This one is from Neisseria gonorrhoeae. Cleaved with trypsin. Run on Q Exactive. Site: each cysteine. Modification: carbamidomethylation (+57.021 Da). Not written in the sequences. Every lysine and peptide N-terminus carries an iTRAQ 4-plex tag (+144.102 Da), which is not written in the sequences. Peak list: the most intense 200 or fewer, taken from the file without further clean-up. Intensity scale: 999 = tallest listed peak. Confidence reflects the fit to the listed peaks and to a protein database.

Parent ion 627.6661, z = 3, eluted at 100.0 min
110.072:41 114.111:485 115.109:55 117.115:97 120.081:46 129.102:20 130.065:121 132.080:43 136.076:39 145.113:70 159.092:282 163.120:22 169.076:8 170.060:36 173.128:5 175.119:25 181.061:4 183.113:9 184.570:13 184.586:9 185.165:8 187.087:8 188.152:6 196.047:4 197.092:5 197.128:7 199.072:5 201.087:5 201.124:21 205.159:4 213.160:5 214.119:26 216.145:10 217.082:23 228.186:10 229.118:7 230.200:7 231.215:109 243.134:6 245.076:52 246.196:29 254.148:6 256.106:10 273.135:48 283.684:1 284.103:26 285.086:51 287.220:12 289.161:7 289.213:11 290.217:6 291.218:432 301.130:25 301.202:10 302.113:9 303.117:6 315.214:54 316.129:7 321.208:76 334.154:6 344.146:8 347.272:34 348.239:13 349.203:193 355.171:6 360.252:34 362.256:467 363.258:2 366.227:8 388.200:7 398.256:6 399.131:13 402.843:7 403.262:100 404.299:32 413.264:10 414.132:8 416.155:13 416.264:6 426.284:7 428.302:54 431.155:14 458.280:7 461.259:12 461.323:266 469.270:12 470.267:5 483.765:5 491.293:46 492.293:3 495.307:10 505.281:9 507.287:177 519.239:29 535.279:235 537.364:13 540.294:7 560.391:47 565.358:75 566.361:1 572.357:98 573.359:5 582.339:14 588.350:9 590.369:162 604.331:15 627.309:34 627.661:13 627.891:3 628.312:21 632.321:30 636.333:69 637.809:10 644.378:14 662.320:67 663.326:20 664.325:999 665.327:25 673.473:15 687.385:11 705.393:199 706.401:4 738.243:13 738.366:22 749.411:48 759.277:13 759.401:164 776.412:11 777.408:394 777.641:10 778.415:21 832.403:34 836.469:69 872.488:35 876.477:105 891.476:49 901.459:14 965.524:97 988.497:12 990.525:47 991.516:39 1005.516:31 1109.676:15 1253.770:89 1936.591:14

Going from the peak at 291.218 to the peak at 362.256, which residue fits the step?
The step is 71.038; alanine (A) has residue mass 71.037 and matches it.

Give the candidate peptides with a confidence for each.
GFWEIVNWDEVAK, probability 99%

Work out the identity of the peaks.
291.218 y1, 362.256 y2, 461.323 y3, 590.369 y4, 705.393 y5, 891.476 y6, 1005.516 y7, 349.203 b2, 535.279 b3, 664.325 b4, 777.408 b5, 876.477 b6, 990.525 b7, 572.357 y4-H2O, 687.385 y5-H2O, 988.497 y7-NH3, 759.401 b5-H2O, 321.208 a2, 507.287 a3, 636.333 a4, 749.411 a5, 185.165 internal IV-CO, 201.124 internal EV-CO, 213.160 internal IV, 214.119 internal VN, 217.082 internal DE-CO, 229.118 internal EV, 243.134 internal EI, 245.076 internal DE, 273.135 internal NW-CO, 301.130 internal NW, 302.113 internal WD, 316.129 internal WE, 334.154 internal FW, 344.146 internal DEV, 120.081 F immonium, 159.092 W immonium, 114.111 tag reporter, 115.109 tag reporter, 117.115 tag reporter, 363.258 y2 iso1, 573.359 y4-H2O iso1, 665.327 b4 iso1, 706.401 y5 iso1, 778.415 b5 iso1

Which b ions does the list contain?
b2, b3, b4, b5, b6 and b7.